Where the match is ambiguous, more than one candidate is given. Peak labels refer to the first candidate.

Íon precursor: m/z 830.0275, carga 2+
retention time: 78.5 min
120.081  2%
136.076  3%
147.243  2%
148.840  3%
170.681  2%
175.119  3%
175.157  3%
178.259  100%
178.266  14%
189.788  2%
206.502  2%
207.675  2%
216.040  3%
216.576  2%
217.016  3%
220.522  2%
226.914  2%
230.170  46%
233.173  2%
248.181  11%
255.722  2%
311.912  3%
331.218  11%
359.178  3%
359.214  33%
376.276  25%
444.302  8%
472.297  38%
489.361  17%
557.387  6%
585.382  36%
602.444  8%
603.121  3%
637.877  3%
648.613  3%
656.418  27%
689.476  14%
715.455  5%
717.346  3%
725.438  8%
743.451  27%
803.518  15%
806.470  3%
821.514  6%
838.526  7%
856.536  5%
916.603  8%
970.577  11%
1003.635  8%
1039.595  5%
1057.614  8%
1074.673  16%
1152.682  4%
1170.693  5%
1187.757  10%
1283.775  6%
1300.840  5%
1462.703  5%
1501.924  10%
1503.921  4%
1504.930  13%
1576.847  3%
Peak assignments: 376.276 -> y1, 489.361 -> y2, 602.444 -> y3, 689.476 -> y4, 803.518 -> y5, 916.603 -> y6, 1003.635 -> y7, 1074.673 -> y8, 1187.757 -> y9, 1300.840 -> y10, 359.214 -> b1, 472.297 -> b2, 585.382 -> b3, 656.418 -> b4, 743.451 -> b5, 856.536 -> b6, 970.577 -> b7, 1057.614 -> b8, 1170.693 -> b9, 1283.775 -> b10, 725.438 -> b5-H2O, 838.526 -> b6-H2O, 1039.595 -> b8-H2O, 1152.682 -> b9-H2O, 331.218 -> a1, 444.302 -> a2, 557.387 -> a3, 715.455 -> a5, 821.514 -> precursor-NH3^2+, 230.170 -> tag ion
Top hit: (+229.16)-ELLASINSLLK(+229.16)
How sure: secure
Next best: none found
Modified residues: a TMT 6/10/11-plex tag on the N-terminus and a TMT 6/10/11-plex tag on K11 | Explained intensity: 66% | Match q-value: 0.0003 | Measured neutral mass: 1658.040 Da | Residues whose order the peaks leave open: none

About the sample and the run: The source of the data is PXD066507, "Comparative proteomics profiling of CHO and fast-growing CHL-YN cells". Taxon: Cricetulus griseus. Digestion was done with trypsin. Spectra were recorded on Orbitrap Fusion Lumos using HCD fragmentation.